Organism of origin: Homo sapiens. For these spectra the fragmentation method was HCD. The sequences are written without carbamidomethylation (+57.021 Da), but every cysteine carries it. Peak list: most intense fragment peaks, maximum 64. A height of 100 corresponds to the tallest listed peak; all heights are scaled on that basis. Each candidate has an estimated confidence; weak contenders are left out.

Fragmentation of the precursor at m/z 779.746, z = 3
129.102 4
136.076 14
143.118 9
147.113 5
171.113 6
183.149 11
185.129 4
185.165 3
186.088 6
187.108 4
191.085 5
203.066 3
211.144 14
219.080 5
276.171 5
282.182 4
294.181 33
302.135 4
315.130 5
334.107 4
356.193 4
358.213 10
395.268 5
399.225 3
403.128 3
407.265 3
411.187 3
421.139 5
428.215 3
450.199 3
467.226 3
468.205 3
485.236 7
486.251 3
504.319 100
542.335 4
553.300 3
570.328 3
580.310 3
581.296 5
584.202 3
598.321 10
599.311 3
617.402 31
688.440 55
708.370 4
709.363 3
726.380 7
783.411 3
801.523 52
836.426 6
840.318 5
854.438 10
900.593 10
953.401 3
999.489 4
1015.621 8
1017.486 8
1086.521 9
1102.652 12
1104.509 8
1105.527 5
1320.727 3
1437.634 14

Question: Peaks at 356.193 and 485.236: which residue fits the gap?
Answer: The step is 129.043; glutamate (E) has residue mass 129.043 and matches it.

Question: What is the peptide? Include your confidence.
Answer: GIGQELGAGAYSMSDVLALPIFK
Confidence: near certain, 99%

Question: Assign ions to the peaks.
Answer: {"504.319": "y4", "688.440": "y6", "801.523": "y7", "294.181": "y2", "617.402": "y5", "211.144": "internal-LP", "1437.634": "b15", "136.076": "imm(Y)", "1102.652": "y10", "183.149": "internal-LP-CO", "358.213": "internal-PIF", "598.321": "b6", "854.438": "b10", "900.593": "y8", "1086.521": "b12-H2O", "143.118": "a2", "1015.621": "y9", "485.236": "b5", "726.380": "b8", "171.113": "b2", "836.426": "b10-H2O", "186.088": "internal-GQ", "421.139": "internal-SMSD", "147.113": "y1", "219.080": "internal-SM", "276.171": "y2-H2O", "191.085": "internal-SM-CO", "395.268": "internal-LALP", "581.296": "b6-NH3", "315.130": "internal-GQE", "129.102": "y1-H2O", "302.135": "internal-SDV", "356.193": "b4", "282.182": "internal-ALP", "708.370": "b8-H2O", "334.107": "internal-MSD", "999.489": "b11-H2O", "185.129": "internal-LA", "407.265": "y3", "203.066": "internal-SD", "467.226": "b5-H2O", "580.310": "b6-H2O", "468.205": "b5-NH3", "428.215": "internal-IGQE", "570.328": "a6", "1320.727": "y12", "399.225": "internal-DVLA"}